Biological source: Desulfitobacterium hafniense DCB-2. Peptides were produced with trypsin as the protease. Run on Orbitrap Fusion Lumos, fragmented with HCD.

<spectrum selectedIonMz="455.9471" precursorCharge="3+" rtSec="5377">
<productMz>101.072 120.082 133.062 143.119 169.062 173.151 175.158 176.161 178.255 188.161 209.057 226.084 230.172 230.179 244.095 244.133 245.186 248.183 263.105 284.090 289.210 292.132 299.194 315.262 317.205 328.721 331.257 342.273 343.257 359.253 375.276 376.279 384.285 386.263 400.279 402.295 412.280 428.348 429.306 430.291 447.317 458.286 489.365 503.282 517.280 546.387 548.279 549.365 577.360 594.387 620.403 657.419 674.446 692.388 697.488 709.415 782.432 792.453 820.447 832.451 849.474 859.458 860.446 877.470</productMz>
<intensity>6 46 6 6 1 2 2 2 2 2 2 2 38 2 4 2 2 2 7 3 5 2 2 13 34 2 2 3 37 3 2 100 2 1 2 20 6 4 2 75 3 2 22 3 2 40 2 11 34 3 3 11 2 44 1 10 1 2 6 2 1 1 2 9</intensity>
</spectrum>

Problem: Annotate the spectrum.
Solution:
  376.279 y1
  489.365 y2
  245.186 y2(2+)
  546.387 y3
  674.446 y4
  317.205 b1
  430.291 b2
  577.360 b3
  692.388 b4
  820.447 b5
  877.470 b6
  359.253 y1-NH3
  657.419 y4-NH3
  412.280 b2-H2O
  859.458 b6-H2O
  860.446 b6-NH3
  289.210 a1
  402.295 a2
  549.365 a3
  792.453 a5
  849.474 a6
  244.095 DQ internal
  263.105 FD internal
  101.072 imm(Q)
  120.082 imm(F)
  230.172 cleaved tag

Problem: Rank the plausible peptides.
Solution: {"(tmt)-SLFDQGLK(tmt)": "99%"}

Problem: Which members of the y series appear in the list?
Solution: y1, y2, y3 and y4.

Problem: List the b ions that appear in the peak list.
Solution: b1, b2, b3, b4, b5 and b6.

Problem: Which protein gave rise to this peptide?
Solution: L-threonine dehydratase (ilvA, B8FYH6), residues 324 to 331.